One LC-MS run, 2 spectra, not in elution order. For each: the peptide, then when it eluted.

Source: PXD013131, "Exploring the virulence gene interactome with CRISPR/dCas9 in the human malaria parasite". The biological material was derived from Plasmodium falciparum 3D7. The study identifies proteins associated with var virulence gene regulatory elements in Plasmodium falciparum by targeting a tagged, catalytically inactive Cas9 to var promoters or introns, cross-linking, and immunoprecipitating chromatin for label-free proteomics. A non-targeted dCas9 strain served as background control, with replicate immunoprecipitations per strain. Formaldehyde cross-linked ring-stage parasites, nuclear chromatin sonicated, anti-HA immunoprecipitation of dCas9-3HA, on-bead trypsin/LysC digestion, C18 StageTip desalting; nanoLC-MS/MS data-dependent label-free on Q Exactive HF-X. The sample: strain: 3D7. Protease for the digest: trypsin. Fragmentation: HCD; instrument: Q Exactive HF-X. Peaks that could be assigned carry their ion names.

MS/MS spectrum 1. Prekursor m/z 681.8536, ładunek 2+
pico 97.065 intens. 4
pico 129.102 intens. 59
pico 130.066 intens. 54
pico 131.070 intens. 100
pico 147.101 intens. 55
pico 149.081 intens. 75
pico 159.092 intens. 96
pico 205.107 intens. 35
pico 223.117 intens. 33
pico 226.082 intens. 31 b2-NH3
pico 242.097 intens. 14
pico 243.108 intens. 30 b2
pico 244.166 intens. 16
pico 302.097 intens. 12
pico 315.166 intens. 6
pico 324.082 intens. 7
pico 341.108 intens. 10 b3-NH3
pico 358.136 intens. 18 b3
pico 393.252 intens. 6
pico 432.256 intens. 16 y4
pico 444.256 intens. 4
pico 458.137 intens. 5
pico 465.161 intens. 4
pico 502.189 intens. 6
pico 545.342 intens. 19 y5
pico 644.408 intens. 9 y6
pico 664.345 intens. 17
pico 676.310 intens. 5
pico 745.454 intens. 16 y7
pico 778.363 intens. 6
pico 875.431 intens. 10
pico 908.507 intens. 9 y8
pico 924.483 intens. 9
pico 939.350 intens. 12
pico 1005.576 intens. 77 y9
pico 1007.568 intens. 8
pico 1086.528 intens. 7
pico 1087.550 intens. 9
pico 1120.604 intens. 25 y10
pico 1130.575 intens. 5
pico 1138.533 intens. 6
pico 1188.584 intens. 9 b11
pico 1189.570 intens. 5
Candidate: NQDPYTVLGLSR
Confidence: confident
Close rivals: none close
Elution time: 62.4 minutes

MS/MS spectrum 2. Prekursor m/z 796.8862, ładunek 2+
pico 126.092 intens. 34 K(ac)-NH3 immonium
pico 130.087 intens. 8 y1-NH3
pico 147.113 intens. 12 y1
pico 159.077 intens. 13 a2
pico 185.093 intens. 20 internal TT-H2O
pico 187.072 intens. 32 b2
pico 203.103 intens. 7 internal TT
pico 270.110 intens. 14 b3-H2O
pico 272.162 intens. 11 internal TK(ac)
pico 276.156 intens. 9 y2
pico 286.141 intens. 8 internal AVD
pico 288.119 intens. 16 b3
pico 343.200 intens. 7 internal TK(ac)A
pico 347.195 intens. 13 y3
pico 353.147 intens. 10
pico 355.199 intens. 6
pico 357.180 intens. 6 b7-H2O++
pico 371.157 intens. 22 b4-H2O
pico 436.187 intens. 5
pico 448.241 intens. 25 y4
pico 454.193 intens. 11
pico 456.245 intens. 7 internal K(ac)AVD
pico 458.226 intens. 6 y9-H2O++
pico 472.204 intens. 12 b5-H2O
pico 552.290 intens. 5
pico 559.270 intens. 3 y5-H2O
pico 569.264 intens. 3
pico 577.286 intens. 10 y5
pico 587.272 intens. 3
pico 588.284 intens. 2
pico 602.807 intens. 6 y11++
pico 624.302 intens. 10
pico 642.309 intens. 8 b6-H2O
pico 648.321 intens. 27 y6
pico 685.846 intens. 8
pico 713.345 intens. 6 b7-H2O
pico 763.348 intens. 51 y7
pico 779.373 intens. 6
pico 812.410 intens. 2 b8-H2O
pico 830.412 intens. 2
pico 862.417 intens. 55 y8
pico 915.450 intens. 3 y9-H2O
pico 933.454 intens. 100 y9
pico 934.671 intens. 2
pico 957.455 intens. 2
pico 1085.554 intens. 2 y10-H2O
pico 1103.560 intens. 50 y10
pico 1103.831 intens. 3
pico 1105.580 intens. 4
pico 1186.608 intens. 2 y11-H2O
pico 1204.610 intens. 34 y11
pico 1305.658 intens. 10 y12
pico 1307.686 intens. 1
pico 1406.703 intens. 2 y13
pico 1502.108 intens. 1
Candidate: GETTTK(ac)AVDAETAEK
Confidence: fairly confident
Close rivals: none close
Elution time: 32.4 minutes